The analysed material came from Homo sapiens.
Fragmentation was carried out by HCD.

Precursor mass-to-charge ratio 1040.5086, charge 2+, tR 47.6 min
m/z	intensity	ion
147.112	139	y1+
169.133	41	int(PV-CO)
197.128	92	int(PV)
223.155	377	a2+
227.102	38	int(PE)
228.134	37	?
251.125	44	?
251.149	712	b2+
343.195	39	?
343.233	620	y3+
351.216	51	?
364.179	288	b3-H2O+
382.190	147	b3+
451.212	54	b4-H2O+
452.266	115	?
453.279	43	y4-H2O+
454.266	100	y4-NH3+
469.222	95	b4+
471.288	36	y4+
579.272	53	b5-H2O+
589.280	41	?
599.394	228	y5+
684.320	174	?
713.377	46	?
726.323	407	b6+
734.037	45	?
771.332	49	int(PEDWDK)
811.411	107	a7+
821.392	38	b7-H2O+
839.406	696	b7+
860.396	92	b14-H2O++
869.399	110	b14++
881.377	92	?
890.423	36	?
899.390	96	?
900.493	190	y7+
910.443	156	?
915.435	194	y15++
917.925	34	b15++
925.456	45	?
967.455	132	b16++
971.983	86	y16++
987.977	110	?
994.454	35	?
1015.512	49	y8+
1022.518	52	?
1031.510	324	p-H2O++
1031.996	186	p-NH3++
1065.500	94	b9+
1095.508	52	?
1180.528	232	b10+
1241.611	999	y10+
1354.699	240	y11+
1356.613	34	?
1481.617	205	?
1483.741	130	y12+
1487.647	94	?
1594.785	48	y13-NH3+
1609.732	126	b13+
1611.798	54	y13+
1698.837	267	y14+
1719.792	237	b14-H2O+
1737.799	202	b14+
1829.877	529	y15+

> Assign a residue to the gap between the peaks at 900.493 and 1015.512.
Between the peaks lies a gap of 115.019, matching aspartate (D), for which the residue mass is 115.027.

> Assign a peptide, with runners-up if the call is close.
  HLMSQELPEDWDKQPVK	99%

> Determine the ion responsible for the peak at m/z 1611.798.
That's y13+ at m/z 1611.798, in other words the last 13 residues (QELPEDWDKQPVK), charge 1+.

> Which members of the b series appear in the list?
b2, b3, b4, b6, b7, b9, b10, b13, b14, b15 and b16.

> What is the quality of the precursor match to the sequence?
The theoretical m/z is 1040.5120, which gives an error of -3.3 ppm.